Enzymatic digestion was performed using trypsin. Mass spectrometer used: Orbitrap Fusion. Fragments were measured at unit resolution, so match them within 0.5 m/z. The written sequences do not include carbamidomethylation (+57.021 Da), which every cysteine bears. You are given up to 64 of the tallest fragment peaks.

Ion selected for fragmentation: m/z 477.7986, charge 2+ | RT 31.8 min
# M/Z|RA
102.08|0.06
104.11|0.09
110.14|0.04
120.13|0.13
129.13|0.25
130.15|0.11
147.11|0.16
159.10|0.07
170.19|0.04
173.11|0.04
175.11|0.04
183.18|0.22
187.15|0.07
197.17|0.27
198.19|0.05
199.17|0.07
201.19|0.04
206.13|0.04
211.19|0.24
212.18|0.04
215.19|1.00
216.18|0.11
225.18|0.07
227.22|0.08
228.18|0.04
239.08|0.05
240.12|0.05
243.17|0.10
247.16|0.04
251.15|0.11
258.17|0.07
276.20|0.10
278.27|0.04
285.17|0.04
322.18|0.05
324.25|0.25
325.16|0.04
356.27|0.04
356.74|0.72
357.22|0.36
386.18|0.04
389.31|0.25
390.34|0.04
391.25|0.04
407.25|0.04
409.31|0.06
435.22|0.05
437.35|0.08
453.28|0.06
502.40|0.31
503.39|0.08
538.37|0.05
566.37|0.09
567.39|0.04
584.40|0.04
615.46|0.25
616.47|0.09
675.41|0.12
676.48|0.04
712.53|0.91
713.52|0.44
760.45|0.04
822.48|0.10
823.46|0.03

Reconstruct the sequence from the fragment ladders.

Converting the precursor at m/z 477.7986 (2+) to neutral mass gives 953.583 Da.

The y series is read from the C-terminus and starts from water plus a proton (19.018):
y1 147.11: +128.09 = K/Q
y2 276.20: +129.09 = E
y3 389.31: +113.11 = L/I
y4 502.40: +113.09 = L/I
y5 615.46: +113.06 = L/I
y6 712.53: +97.07 = P
Final y -> MH+: 242.06 = possibly E + L/I, or K/Q + N

From a start of one proton (1.007), the b ions read from the N-terminal end:
b2 243.17: +242.16 = possibly E + L/I, or K/Q + N
b4 453.28: +210.11 = possibly L/I + P
b5 566.37: +113.09 = L/I
Interval from the last b ion to the full peptide (MH+ less H2O): 370.21 = a gap, left open

That gives {242.16}PLLLE(K/Q); these steps do not settle the rest. L stands for leucine or isoleucine, which have the same mass.

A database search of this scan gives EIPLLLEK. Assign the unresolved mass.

- EI: calculated 242.127, observed 242.16
Peptide mass: 953.580 Da (calculated).

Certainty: firm, 99%
Matched peaks: 102.08 is a1 | 129.13 is y1-H2O | 147.11 is y1 | 215.19 is a2 | 225.18 is b2-H2O | 243.17 is b2 | 258.17 is y2-H2O | 276.20 is y2 | 322.18 is b3-H2O | 356.74 is y6++ | 389.31 is y3 | 390.34 is y3 13C | 435.22 is b4-H2O | 453.28 is b4 | 502.40 is y4 | 503.39 is y4 13C | 538.37 is a5 | 566.37 is b5 | 567.39 is b5 13C | 615.46 is y5 | 616.47 is y5 13C | 712.53 is y6 | 713.52 is y6 13C